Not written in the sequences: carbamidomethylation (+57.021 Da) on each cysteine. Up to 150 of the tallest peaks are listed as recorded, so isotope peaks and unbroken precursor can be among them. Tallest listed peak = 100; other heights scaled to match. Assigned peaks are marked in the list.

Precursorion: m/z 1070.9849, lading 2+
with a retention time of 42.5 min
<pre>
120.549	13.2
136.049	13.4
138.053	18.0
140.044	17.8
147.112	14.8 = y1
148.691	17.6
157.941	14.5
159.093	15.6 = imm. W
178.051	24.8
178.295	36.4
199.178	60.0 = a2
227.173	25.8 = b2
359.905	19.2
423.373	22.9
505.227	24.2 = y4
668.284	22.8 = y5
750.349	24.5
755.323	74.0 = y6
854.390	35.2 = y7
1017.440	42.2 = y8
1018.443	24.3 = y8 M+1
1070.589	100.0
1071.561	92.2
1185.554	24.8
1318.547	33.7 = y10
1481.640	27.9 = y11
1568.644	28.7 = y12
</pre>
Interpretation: LITGSTSYDWYVSYDNEK 99%
Chemical formula: C97H137N21O34 | Monoisotopic mass: 2139.9637 Da | Error: -3.9 ppm | Explained intensity: 49% | Measured neutral mass: 2139.955 Da | Residues whose order the peaks leave open: T3-T6, D9-W10, D15-E17

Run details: The peptides come from proteins digested with trypsin. MS/MS on LTQ Orbitrap Elite, fragmentation by HCD.